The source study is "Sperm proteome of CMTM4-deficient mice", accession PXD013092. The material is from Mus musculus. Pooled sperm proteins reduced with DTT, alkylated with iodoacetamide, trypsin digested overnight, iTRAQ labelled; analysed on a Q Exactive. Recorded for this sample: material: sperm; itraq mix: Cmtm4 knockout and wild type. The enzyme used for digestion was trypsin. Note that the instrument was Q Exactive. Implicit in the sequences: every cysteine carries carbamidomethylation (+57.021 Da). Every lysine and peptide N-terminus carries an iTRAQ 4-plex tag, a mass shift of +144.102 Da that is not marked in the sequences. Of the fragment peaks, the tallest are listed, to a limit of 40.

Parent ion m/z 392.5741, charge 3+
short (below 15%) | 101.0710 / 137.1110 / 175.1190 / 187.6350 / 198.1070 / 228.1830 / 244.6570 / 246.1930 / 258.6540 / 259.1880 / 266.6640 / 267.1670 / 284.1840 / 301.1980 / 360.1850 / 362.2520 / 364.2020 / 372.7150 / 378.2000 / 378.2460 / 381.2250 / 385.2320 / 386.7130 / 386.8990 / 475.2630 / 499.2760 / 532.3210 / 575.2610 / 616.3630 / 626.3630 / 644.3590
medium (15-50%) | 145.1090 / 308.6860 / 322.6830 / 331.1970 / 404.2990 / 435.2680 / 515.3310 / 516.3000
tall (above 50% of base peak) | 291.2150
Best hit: RTNQQLK
Match confidence: 0.98
Modified residues: only the fixed ones; Elemental formula: C44[13C]6H90N16[15N]2O14; Theoretical neutral mass: 1174.7026 Da; Precursor error: -1.8 ppm; Share of listed intensity explained: 55%; Cleavages seen: 4 of 6; Source protein: Axonemal dynein light intermediate polypeptide 1 (Dnali1, Q8BVN8); Residues: 241-247; Measured neutral mass: 1174.700 Da; Residues whose order the peaks leave open: R1-N3
Fragment annotation:
| m/z | ion |
|---|---|
| 101.0710 | imm. Q |
| 145.1090 | intact tag |
| 258.6540 | b3^2 |
| 291.2150 | y1 |
| 322.6830 | b4^2 |
| 378.2000 | b5-NH3^2 |
| 385.2320 | b2-NH3 |
| 386.7130 | b5^2 |
| 386.8990 | prec-NH3^3 |
| 404.2990 | y2 |
| 499.2760 | b3-NH3 |
| 515.3310 | y3-NH3 |
| 516.3000 | b3 |
| 616.3630 | a4 |
| 644.3590 | b4 |